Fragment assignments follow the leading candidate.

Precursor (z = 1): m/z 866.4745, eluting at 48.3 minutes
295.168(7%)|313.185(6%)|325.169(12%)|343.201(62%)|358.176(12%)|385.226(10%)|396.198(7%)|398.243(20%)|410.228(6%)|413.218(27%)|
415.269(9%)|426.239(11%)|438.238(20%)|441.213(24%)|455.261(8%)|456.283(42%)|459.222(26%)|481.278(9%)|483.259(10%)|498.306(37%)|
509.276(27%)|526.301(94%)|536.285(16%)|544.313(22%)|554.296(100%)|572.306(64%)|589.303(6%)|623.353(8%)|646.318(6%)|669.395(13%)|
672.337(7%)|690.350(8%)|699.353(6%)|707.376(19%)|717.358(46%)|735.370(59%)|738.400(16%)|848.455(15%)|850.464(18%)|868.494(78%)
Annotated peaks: 295.168 [y2 +YL]; 738.400 [y7]; 358.176 [b5]; 459.222 [b6 +T]; 572.306 [b7 +L]; 735.370 [b8 +Y]; 441.213 [b6-H2O]; 554.296 [b7-H2O]; 717.358 [b8-H2O]; 544.313 [a7]; 707.376 [a8]; 848.455 [parent-H2O]; 343.201 [internal GATL]
Candidate peptides:
1. GATGATLYL | possible, 55%
2. KNDTIYI | possible, 40%
Neutral mass: 865.467 Da

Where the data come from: Organism: Homo sapiens. Digestion: none; peptides measured without protease treatment. The mass spectrometer was timsTOF SCP.